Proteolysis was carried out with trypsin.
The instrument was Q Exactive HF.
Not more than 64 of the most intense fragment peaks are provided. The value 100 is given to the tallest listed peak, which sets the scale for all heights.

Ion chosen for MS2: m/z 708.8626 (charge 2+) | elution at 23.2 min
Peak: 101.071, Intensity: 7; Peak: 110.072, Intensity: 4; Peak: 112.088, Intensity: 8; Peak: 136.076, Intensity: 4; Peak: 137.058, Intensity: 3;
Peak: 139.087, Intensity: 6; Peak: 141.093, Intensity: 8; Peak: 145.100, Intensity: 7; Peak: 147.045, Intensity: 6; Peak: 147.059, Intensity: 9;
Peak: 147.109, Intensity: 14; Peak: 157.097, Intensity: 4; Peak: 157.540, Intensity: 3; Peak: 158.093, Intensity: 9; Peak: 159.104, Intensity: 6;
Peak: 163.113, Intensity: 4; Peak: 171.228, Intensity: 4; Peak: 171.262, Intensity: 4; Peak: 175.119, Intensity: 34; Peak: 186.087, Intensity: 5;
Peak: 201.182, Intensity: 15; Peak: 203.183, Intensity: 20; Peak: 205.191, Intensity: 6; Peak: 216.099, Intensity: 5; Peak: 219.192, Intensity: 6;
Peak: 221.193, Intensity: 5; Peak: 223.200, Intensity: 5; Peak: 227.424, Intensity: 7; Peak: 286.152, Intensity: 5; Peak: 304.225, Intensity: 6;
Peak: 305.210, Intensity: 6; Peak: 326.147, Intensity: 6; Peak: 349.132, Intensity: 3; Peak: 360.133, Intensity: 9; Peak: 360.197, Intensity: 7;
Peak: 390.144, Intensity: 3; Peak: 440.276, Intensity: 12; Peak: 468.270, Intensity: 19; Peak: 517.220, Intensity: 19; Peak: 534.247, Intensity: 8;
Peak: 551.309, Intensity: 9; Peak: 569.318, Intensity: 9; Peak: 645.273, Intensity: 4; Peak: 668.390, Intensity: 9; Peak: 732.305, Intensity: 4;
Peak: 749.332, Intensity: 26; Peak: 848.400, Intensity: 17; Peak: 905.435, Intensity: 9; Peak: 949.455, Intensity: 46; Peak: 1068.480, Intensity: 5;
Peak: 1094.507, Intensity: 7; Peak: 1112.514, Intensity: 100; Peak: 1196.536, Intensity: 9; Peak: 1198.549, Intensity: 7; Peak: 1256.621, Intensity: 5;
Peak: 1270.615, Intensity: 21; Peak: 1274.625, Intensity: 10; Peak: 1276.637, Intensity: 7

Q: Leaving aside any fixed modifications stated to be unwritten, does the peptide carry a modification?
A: Yes. On the peptide: an iTRAQ 8-plex tag on the N-terminus and propionamide on C6.

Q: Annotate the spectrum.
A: y1 at 175.119, y3 at 360.197, y4 at 534.247, y6 at 749.332, y7 at 848.400, y8 at 949.455, b1 at 468.270, b2 at 569.318, b3 at 668.390, y1-NH3 at 158.093, y2-NH3 at 286.152, y4-NH3 at 517.220, y5-NH3 at 645.273, y6-NH3 at 732.305, b2-H2O at 551.309, a1 at 440.276, internal QC[Propionamide]G at 360.133, internal SQC[Propionamide] at 390.144, imm. Q at 101.071, imm. R-NH3 at 112.088, imm. Y at 136.076, tag ion at 305.210

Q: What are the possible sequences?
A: [iTRAQ8plex]-YTVSQC[Propionamide]GQR
Est. probability: 0.90

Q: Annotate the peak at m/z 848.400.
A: The ion observed at m/z 848.400 is y7. It represents the last 7 residues (VSQCGQR), charge 1+.

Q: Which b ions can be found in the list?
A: b1, b2 and b3.

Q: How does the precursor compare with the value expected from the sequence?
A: From the calculated m/z, 708.8640, an error of -1.9 ppm follows.